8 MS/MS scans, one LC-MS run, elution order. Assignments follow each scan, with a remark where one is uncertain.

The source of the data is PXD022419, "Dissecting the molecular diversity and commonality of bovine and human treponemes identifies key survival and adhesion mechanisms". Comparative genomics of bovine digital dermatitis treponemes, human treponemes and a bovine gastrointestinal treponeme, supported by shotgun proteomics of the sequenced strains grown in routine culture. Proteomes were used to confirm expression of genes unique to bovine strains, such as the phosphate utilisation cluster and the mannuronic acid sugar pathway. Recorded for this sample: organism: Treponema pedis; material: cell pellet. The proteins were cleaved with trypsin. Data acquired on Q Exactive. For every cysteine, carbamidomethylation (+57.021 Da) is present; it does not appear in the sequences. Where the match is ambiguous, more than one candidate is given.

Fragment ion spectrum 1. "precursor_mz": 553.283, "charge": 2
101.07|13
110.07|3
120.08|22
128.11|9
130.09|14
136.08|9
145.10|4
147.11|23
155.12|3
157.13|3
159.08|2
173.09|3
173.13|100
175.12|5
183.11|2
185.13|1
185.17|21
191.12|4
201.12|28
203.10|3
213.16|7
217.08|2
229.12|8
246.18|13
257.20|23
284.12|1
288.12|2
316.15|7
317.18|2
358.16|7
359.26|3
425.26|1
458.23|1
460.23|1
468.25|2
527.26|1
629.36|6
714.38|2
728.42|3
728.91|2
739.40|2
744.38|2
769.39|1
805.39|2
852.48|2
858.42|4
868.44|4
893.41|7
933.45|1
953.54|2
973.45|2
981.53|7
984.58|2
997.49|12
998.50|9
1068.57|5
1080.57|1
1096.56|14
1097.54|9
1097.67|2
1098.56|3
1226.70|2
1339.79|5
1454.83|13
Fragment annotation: y1 147.11, y4 468.25, y7 893.41, b2 213.16, y1-NH3 130.09, a2 185.17, imm(F) 120.08, imm(Y) 136.08
Putative peptide: IVYDFTGYK
ID confidence: probable
Other candidates: n/a
PTMs: none
Likely co-fragmented peptide: TVDLEISRPGEVIVK (3+, m/z 552.32): b2 201.12, y2 246.18, b3 316.15, y3 359.26, b10 1068.57, y10 1097.67, y11 1226.70, y12 1339.79

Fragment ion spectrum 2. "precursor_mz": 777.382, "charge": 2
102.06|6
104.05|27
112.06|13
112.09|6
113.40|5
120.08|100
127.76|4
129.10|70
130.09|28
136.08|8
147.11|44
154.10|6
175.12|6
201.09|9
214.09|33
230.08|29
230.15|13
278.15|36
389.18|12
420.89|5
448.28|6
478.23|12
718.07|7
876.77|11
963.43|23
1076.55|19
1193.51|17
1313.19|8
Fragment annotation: y1 147.11, y2 278.15, y4 478.23, y9 1076.55, b3 230.08, b9 963.43, y1-H2O 129.10, y1-NH3 130.09, y3-H2O 389.18, internal AE 201.09, internal TK 230.15, imm(E) 102.06, imm(M) 104.05, imm(F) 120.08
Putative peptide: GGDFTKEDIIAEMK
ID confidence: probable
Other candidates: n/a
PTMs: none

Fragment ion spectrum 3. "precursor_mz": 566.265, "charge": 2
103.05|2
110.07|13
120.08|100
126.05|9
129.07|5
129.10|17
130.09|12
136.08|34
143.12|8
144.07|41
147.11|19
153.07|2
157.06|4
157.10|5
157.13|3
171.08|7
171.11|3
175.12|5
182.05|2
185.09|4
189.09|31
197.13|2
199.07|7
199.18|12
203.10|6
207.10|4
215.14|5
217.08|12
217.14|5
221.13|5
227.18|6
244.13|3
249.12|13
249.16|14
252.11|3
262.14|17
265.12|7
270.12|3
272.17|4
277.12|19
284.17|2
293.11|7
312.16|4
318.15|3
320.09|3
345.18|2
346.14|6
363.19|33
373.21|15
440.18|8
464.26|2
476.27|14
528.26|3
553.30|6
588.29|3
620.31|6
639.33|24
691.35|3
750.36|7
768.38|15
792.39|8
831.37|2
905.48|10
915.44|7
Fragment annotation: y1 147.11, y2 262.14, y3 363.19, y4 476.27, y5 639.33, y6 768.38, y7 915.44, b2 217.08, y1-H2O 129.10, y1-NH3 130.09, y2-H2O 244.13, y3-H2O 345.18, y6-H2O 750.36, b2-H2O 199.07, b3-H2O 346.14, a2 189.09, internal LT-H2O 197.13, internal LT 215.14, internal TF-CO 221.13, internal TF 249.12, internal EY-CO 265.12, internal FE 277.12, internal EY 293.11, internal FEY 440.18, imm(F) 120.08, imm(Y) 136.08
Putative peptide: DTFEYLTDK
ID confidence: confident
Other candidates: n/a
PTMs: none

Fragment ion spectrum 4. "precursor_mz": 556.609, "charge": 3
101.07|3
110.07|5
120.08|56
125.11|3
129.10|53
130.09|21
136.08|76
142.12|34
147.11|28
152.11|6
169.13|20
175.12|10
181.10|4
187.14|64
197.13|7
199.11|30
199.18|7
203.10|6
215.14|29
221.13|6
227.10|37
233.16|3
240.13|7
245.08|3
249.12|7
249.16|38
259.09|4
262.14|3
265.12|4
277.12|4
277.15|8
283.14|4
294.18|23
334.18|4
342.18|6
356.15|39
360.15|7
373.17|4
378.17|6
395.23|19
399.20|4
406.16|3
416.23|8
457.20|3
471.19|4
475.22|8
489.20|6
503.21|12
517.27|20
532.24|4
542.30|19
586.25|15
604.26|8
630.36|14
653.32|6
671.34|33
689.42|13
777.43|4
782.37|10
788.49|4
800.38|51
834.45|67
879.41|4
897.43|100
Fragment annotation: y1 147.11, y2 262.14, b2 240.13, b4 532.24, y1-H2O 129.10, y1-NH3 130.09, y3-H2O 373.17, imm(Q) 101.07, imm(F) 120.08, imm(Y) 136.08
Putative peptide: (pyro)-QKEYFIDELKEDK
ID confidence: likely
Other candidates: n/a
Likely co-fragmented peptide: ITPEEFTFK (2+, m/z 556.29): b2 215.14, y2 294.18, y3 395.23, y4 542.30, y5 671.34, y6 800.38, y7 897.43

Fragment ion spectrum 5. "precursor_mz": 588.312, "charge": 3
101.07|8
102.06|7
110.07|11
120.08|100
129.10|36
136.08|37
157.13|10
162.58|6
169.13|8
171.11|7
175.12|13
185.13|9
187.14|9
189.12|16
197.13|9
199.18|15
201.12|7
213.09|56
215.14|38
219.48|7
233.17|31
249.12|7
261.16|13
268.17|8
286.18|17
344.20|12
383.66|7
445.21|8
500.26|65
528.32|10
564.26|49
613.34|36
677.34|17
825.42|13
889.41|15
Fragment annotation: y1 175.12, y5 564.26, y6 677.34, y8++ 445.21, y16++ 825.42, b2 261.16, y5-CH4SO 500.26, b3-H2O 344.20, b5-H2O 528.32, a2 233.17, internal TLA-H2O 268.17, internal TLA 286.18, imm(F) 120.08
Putative peptide: LFTLALAGSPDIGAM(ox)NR
ID confidence: probable
Other candidates: n/a
PTMs: oxidation on M15

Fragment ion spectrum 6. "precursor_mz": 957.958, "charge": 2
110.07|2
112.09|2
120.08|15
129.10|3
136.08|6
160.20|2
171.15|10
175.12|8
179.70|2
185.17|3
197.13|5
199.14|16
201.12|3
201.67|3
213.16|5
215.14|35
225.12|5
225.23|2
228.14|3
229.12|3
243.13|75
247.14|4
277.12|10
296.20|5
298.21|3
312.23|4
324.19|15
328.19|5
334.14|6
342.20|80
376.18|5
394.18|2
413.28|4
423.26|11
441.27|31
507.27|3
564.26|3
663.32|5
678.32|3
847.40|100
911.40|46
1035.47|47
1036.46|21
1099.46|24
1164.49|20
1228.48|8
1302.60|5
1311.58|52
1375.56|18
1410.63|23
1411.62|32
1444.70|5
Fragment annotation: y1 175.12, y6 564.26, y9 911.40, y11 1099.46, b2 243.13, b3 342.20, b4 441.27, y7-CH4SO 663.32, y9-CH4SO 847.40, y11-CH4SO 1035.47, y13-CH4SO 1311.58, b2-H2O 225.12, b3-H2O 324.19, b4-H2O 423.26, a2 215.14, a4 413.28, internal VV-CO 171.15, internal LV-CO 185.17, internal VV 199.14, internal LV 213.16, internal VF 247.14, internal FE 277.12, internal VVV 298.21, internal LVV 312.23, internal FEG 334.14, imm(R-NH3) 112.09, imm(F) 120.08, imm(Y) 136.08
Putative peptide: ELVVVFEGMPSYGGM(ox)AGR
ID confidence: probable
Other candidates: n/a
PTMs: oxidation on M15

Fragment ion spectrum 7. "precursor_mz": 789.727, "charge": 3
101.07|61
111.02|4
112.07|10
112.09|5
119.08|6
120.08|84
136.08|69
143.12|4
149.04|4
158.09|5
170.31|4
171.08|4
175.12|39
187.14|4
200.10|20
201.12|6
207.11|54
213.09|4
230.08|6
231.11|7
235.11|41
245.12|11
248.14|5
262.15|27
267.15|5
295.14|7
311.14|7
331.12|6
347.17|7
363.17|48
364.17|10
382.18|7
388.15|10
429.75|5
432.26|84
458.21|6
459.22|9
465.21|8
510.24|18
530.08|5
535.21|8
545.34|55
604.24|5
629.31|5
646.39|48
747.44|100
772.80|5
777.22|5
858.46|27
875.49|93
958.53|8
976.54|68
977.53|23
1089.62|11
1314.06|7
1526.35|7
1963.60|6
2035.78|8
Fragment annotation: y1 175.12, y2 262.15, y4 432.26, y5 545.34, y6 646.39, y7 747.44, y8 875.49, y9 976.54, b2 235.11, b3 363.17, b4 510.24, y1-NH3 158.09, y2-NH3 245.12, y8-NH3 858.46, y9-H2O 958.53, a2 207.11, internal AQ 200.10, internal LS 201.12, internal ND 230.08, internal FF-CO 267.15, internal FF 295.14, internal TND 331.12, internal AQF 347.17, internal FFS-H2O 364.17, internal FFS 382.18, internal GTND 388.15, imm(R-NH3) 112.09, imm(F) 120.08, imm(Y) 136.08
Putative peptide: YAQFFSFGTNDLTQTTLGLSR
ID confidence: confident
Other candidates: n/a
PTMs: none

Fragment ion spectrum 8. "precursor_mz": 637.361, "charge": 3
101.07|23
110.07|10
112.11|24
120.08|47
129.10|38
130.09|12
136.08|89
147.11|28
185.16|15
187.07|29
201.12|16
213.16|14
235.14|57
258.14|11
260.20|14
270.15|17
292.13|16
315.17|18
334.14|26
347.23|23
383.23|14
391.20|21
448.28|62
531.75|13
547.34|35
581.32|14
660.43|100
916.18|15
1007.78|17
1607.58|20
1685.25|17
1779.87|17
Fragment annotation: y1 147.11, y2 260.20, y3 347.23, y4 448.28, y5 547.34, y6 660.43, b3 391.20, y1-H2O 129.10, y1-NH3 130.09, a2 235.14, internal VL-CO 185.16, internal GE 187.07, internal LS 201.12, internal VL 213.16, internal YQ 292.13, internal FGE 334.14, imm(Q) 101.07, imm(F) 120.08, imm(Y) 136.08
Putative peptide: VYQFGEVLSNILVTSLK
ID confidence: probable
Other candidates: n/a
PTMs: none